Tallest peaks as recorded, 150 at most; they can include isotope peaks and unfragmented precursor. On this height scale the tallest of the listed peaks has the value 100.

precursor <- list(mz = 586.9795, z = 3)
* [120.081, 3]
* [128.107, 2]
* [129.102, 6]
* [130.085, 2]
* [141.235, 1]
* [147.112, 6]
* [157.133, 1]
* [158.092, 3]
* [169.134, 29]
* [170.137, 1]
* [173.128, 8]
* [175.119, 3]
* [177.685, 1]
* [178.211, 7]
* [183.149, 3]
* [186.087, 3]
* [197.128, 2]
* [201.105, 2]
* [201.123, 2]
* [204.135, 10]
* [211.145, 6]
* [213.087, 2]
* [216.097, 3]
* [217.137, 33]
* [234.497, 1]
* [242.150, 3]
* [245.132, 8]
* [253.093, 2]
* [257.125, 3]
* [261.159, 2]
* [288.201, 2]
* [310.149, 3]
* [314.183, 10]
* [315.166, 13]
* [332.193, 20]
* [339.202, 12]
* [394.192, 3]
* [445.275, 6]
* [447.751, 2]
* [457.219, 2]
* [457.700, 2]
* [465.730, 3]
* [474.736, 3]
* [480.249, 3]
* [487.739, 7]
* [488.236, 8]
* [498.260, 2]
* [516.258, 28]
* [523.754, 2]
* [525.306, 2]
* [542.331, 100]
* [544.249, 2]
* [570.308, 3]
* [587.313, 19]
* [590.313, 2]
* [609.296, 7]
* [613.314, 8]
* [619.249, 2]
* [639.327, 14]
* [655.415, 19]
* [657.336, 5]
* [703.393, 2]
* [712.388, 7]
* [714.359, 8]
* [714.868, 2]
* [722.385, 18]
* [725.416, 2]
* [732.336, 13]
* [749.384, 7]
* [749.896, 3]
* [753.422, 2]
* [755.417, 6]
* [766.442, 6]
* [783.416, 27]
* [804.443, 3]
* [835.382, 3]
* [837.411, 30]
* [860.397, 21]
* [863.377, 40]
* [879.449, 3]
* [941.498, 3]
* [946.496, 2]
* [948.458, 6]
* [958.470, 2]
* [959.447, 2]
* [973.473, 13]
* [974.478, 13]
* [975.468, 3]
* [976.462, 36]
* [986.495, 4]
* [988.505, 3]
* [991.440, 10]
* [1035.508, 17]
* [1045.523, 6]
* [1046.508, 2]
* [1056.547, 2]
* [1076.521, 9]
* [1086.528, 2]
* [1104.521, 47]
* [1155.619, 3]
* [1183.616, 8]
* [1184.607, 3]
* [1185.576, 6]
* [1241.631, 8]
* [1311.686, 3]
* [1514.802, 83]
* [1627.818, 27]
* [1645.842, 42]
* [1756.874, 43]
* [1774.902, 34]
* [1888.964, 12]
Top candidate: IMTDRDMIQLPIQGK
Estimated confidence: secure, 99%
PTMs: none; Chemical formula: C75H131N21O23S2; Theoretical neutral mass: 1757.9168 Da; Share of listed intensity explained: 53%; Bond coverage: 11 of 14; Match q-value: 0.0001; Protein match: Ferrochelatase (LOC113508950, A0A7E5X5E8); Position in protein: 60-74; Precursor neutral mass: 1757.917 Da; Stretches of unproven order: T3-D6
Fragment matches:
- 542.33: y5
- 1514.80: y13
- 1104.52: b9
- 1645.84: y14
- 863.38: b7
- 976.46: b8
- 217.14: a2
- 516.26: int. RDMI
- 1627.82: y14-H2O
- 332.19: y3
- 655.42: y6
- 315.17: y3-NH3
- 732.34: b6
- 339.20: int. QLP
- 314.18: y3-H2O
- 204.14: y2
- 1076.52: a9
- 245.13: b2
- 129.10: y1-H2O
- 766.44: y7-NH3
- 445.28: y4
- 211.15: int. LP
- 147.11: y1
- 242.15: int. IQ
- 835.38: a7
- 183.15: int. LP-CO
- 186.09: int. QG
- 158.09: int. QG-CO
- 544.25: b9-NH3++
- 130.09: y1-NH3
- 525.31: y5-NH3

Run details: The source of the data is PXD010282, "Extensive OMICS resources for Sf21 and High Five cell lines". The study covers Spodoptera frugiperda and Trichoplusia ni. The sample: strain: High Five; material: cells; extract: tryptic peptides, high pH reversed-phase prefractionated; method: MaxQuant Andromeda peak list, HCD FTMS. The proteins underwent trypsin digestion. Multiply charged fragments may be listed at their singly charged m/z, since the data were charge-deconvoluted.